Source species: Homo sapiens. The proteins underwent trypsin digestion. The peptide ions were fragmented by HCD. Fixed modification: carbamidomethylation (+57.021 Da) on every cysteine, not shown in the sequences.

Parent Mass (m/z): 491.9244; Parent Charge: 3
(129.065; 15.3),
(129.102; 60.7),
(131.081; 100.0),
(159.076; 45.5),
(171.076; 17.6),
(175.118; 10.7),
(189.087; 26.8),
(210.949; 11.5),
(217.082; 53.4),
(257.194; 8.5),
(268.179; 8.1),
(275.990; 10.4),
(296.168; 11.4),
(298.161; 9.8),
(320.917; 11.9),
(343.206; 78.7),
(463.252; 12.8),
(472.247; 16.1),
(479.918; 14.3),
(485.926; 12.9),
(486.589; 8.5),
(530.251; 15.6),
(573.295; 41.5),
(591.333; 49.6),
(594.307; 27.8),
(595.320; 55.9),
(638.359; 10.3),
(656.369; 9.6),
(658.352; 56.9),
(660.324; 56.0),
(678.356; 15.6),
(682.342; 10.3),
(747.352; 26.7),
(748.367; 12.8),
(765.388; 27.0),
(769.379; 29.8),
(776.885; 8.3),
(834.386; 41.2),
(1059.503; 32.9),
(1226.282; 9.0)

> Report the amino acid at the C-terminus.
Arginine, R.

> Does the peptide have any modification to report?
No, none to report.

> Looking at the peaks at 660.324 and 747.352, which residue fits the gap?
A gap of 87.028 fits serine (S), residue mass 87.032.

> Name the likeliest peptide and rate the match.
SAKKPQSSSTEPAR, probability 0.99

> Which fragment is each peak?
131.081 (a2), 159.076 (b2), 171.076 (internal-ST-H2O), 175.118 (y1), 189.087 (internal-ST), 257.194 (internal-KK), 343.206 (y3), 472.247 (y4), 485.926 (precursor-H2O+++), 530.251 (y10++), 573.295 (y5), 594.307 (y11++), 658.352 (y12++), 660.324 (y6), 747.352 (y7), 834.386 (y8), 1059.503 (y10)

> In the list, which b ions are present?
b2.

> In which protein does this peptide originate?
Hepatoma-derived growth factor-related protein 2 (HDGFL2, Q7Z4V5), residues 412 to 425.

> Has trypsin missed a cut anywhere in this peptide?
Missed cleavage count: 1; located after K3.

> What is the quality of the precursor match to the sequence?
The error is -4.7 ppm, given a calculated m/z of 491.9267.